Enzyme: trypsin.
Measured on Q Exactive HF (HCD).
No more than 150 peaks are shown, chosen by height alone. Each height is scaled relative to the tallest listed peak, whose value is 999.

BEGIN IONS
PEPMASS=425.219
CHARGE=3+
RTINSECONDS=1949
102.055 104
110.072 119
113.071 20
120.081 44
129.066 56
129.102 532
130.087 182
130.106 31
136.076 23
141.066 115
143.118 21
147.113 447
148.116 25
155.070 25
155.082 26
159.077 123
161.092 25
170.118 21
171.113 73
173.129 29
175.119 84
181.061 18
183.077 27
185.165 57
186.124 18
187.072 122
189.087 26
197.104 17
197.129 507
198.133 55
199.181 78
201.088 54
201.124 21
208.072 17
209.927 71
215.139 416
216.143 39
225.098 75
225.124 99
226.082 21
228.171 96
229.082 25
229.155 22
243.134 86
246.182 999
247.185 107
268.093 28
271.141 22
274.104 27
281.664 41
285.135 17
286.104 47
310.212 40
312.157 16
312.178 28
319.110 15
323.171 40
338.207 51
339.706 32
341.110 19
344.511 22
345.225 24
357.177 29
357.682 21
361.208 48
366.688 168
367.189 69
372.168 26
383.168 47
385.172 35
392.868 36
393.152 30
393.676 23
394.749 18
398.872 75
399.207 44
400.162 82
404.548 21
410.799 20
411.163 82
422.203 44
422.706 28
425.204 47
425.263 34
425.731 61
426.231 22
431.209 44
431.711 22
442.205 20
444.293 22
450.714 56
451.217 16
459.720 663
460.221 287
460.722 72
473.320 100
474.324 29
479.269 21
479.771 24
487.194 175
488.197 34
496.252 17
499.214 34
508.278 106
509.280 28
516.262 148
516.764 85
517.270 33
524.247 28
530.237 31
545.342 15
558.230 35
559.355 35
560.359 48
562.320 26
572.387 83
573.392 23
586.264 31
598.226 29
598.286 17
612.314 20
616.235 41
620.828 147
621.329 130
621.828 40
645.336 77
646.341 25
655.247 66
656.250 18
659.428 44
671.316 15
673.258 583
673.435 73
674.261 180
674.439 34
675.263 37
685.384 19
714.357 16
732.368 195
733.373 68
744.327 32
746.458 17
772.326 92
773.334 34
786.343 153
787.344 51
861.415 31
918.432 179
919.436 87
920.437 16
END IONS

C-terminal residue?
Lysine, K.

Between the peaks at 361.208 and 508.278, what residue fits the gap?
The gap comes to 147.070. The residue that fits is phenylalanine (F), residue mass 147.068.

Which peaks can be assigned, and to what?
ion	m/z
y2	246.18
y8^2+	459.72
y1-H2O	129.10
y1	147.11
a2	215.14
y8^2+ iso1	460.22
y6	732.37
y1-NH3	130.09
y8	918.43
internal SHFD	487.19
y6^2+	366.69
y9^2+	516.26
internal GE-CO	159.08
internal GE	187.07
H immonium	110.07
y2 iso1	247.19
y4	508.28
a1	102.06
b2-H2O	225.12
y2-H2O	228.17
y8 iso1	919.44
b2	243.13
y9^2+ iso1	516.76
internal GESH	411.16
internal HFD	400.16
y5	645.34
internal SH	225.10
internal IG	171.11
y8^2+ iso2	460.72
y6^2+ iso1	367.19
y6 iso1	733.37
y8-H2O^2+	450.71
b3-H2O	338.21
y3	361.21
y7^2+	431.21
F immonium	120.08
y7-H2O^2+	422.20
y5^2+	323.17
a2 iso1	216.14
internal SHFD iso1	488.20
y9^2+ iso2	517.27
y1-H2O iso1	130.11
y7	861.42
y4 iso1	509.28
y7-H2O^2+ iso1	422.71
internal GES	274.10
internal SHF	372.17
y5 iso1	646.34
y1 iso1	148.12
y7^2+ iso1	431.71
y2-NH3	229.16
y9^3+	344.51
internal IG-CO	143.12
internal SH-CO	197.10
internal HF	285.14
y8 iso2	920.44
y6-H2O	714.36
y8-H2O^2+ iso1	451.22

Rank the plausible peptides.
ELIGESHFDVK
Probability correct: 99%
Alternatives: -